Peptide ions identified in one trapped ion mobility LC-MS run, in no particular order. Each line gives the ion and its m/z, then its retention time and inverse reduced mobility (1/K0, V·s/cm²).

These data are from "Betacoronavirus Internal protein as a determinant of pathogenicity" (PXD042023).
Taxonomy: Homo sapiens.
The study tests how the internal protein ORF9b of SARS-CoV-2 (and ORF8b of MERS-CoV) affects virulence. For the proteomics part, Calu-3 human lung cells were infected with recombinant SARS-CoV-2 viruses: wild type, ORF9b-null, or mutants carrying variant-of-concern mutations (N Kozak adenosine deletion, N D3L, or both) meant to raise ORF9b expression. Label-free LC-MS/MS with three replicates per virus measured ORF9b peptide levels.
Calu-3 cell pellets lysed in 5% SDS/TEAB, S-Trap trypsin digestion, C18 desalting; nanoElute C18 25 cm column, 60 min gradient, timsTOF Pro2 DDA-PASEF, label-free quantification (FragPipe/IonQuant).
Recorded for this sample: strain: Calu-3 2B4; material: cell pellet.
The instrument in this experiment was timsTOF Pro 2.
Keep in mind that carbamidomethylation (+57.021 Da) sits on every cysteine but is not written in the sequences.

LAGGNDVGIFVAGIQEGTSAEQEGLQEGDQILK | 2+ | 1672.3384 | 51.7 min | 1.530
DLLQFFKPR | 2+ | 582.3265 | 44.0 min | 0.968
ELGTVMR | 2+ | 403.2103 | 18.2 min | 0.755
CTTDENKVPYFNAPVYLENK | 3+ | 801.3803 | 39.4 min | 0.947
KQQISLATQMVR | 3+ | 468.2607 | 24.3 min | 0.785
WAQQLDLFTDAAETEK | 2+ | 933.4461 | 44.5 min | 1.159
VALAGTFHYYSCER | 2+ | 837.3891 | 30.4 min | 1.097
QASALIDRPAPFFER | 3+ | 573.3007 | 37.3 min | 0.875
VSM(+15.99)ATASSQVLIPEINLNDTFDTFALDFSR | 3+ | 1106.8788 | 57.2 min | 1.137
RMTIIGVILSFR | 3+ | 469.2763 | 51.3 min | 0.797
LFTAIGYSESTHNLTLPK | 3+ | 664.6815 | 39.5 min | 0.946
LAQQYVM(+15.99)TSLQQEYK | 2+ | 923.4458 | 31.3 min | 1.113
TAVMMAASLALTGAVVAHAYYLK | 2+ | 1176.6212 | 53.3 min | 1.464
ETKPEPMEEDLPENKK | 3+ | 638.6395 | 17.6 min | 0.916
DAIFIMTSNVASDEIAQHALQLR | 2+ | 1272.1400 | 50.3 min | 1.419
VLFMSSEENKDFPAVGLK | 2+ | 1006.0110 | 41.7 min | 1.250
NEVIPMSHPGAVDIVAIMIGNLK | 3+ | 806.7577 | 54.2 min | 1.071
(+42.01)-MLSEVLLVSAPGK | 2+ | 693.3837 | 55.1 min | 1.038
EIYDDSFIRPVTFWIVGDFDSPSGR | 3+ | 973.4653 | 55.2 min | 1.015
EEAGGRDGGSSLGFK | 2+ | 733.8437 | 30.7 min | 1.035
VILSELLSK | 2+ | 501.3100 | 40.6 min | 0.848
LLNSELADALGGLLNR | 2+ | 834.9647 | 52.4 min | 1.081
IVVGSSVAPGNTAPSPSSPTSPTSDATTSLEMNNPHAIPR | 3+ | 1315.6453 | 37.7 min | 1.209
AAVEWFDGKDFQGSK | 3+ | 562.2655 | 34.6 min | 0.808
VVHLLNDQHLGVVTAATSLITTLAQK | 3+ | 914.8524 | 51.3 min | 1.185
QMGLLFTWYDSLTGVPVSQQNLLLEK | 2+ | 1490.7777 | 57.2 min | 1.462
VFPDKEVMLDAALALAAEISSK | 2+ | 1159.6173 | 56.0 min | 1.323
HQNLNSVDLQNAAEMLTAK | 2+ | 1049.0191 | 40.4 min | 1.233
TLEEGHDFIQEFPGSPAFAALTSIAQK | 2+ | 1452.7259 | 51.7 min | 1.433
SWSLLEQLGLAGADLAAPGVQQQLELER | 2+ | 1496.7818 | 56.3 min | 1.481
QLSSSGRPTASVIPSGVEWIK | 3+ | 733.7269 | 39.6 min | 0.920
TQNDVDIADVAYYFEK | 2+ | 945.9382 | 48.0 min | 1.125
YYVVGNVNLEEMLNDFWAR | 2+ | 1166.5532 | 56.9 min | 1.266
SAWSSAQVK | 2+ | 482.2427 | 16.4 min | 0.800
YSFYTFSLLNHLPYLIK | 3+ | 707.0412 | 53.2 min | 0.944
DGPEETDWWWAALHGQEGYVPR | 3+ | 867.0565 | 49.7 min | 1.063
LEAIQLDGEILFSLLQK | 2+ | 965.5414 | 57.5 min | 1.177
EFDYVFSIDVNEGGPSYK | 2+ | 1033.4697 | 47.2 min | 1.188
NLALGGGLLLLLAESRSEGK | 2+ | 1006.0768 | 51.4 min | 1.322
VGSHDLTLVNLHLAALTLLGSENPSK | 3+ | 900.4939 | 49.9 min | 1.146
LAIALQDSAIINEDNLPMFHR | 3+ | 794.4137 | 48.6 min | 1.029
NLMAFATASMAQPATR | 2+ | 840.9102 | 41.4 min | 1.201
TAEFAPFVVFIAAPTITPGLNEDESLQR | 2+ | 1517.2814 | 56.7 min | 1.455
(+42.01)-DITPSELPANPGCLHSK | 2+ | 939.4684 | 52.3 min | 1.153
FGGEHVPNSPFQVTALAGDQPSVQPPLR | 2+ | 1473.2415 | 43.9 min | 1.407
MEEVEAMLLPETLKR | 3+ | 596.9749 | 42.2 min | 0.908
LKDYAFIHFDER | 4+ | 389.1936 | 33.1 min | 0.755
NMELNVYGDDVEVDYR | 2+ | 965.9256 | 41.2 min | 1.158
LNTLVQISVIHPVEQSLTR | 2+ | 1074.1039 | 43.4 min | 1.295
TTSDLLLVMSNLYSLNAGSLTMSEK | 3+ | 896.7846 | 56.4 min | 1.138
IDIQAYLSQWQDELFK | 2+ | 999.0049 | 56.2 min | 1.165
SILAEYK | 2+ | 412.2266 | 22.5 min | 0.758
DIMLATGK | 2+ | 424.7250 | 24.5 min | 0.768
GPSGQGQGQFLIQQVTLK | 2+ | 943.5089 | 40.4 min | 1.150